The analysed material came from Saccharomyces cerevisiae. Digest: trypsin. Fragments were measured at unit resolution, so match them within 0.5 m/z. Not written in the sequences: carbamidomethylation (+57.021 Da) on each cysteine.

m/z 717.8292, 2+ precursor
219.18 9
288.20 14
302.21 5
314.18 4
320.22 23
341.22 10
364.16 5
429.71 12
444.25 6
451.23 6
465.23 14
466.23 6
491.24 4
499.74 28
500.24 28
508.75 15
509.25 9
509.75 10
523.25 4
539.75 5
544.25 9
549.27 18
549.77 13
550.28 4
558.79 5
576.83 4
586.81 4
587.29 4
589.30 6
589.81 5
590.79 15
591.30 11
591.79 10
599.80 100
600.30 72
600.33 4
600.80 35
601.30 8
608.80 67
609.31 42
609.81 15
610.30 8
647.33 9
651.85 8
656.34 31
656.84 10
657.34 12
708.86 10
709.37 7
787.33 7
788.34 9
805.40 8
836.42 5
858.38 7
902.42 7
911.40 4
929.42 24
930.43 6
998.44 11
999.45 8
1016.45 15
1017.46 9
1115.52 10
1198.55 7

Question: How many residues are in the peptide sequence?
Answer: It has 14 residues.

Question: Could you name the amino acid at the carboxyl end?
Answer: Serine [S].

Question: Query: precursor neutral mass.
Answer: The calculation (m/z − 1.00728) × 2 returns 1433.644 Da.

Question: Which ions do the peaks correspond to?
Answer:
ion	m/z
y2+	219.18
y3+	320.22
b4+	544.25
b7+	787.33
b8+	858.38
b8++	429.71
b9+	929.42
b9++	465.23
b10+	1016.45
b10++	508.75
b11+	1115.52
b12++	608.80
y3-H2O+	302.21
b3-NH3+	364.16
b9-H2O+	911.40
b10-H2O+	998.44
b12-H2O+	1198.55
p-H2O++	708.86
b9+ isotope	930.43
b10+ isotope	1017.46

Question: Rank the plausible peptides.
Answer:
1. QDHYGGEAASVTLS: 99%

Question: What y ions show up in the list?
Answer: y2 and y3.

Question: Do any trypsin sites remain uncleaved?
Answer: Zero.

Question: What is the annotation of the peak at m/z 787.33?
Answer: The peak at m/z 787.33 is b7+: the first 7 residues (QDHYGGE), charge 1+.

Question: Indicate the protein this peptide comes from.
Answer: Rab GDP-dissociation inhibitor (GDI1, P39958), residues 41 to 54.